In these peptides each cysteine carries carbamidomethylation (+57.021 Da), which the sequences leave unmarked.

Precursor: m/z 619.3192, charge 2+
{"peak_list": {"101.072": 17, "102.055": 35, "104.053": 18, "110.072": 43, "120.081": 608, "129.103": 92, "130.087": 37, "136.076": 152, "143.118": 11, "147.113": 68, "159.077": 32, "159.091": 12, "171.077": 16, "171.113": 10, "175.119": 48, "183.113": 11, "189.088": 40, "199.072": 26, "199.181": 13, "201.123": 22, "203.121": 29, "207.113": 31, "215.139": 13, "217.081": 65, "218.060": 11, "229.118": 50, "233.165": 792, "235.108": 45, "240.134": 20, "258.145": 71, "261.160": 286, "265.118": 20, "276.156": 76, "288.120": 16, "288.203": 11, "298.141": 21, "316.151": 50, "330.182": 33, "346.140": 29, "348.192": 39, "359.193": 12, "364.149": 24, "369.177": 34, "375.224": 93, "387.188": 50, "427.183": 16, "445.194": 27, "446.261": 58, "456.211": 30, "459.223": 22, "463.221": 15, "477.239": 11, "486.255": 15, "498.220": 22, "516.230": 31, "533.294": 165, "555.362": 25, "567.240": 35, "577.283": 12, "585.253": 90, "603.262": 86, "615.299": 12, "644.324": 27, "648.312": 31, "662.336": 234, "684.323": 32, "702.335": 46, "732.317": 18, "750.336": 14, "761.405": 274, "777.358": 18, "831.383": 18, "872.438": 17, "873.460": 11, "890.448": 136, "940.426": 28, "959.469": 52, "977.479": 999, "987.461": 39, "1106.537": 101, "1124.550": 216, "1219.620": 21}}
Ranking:
  IFSEVESAVEK	0.99
Modifications: none | Chemical formula: C55H88N12O20 | Mass error: +0.1 ppm | Intensity explained: 82% | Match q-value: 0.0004 | Observed mass: 1236.624 Da
Annotated peaks: immonium E 102.06, immonium F 120.08, y1-H2O+ 129.10, y1-NH3+ 130.09, int. AV-CO 143.12, y1+ 147.11, int. SA 159.08, int. AV 171.11, int. SE-CO 189.09, int. SE-H2O 199.07, int. EV-CO 201.12, int. FS-CO 207.11, int. SE 217.08, int. EV 229.12, a2+ 233.17, int. FS 235.11, y2-H2O+ 258.15, b2+ 261.16, y2+ 276.16, int. ESA 288.12, int. SEV-H2O 298.14, int. SEV 316.15, b3-H2O+ 330.18, int. FSE-H2O 346.14, b3+ 348.19, int. FSE 364.15, y3+ 375.22, int. VESA 387.19, int. SEVE 445.19, y4+ 446.26, b4-H2O+ 459.22, int. FSEV 463.22, b4+ 477.24, y5+ 533.29, y6-H2O+ 644.32, y6+ 662.34, y7+ 761.41, y8-H2O+ 872.44, y8+ 890.45, y9-H2O+ 959.47, y9+ 977.48, y10-H2O+ 1106.54, y10+ 1124.55

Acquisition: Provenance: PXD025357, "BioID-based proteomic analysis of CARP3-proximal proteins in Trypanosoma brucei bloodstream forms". Species: Trypanosoma brucei. Recorded for this sample: material: cells; time: bloodstream form. The sample was digested using trypsin. Measured on Q Exactive. Peaks come from MaxQuant's processed lists, in which most multiply charged fragments are given as 1+.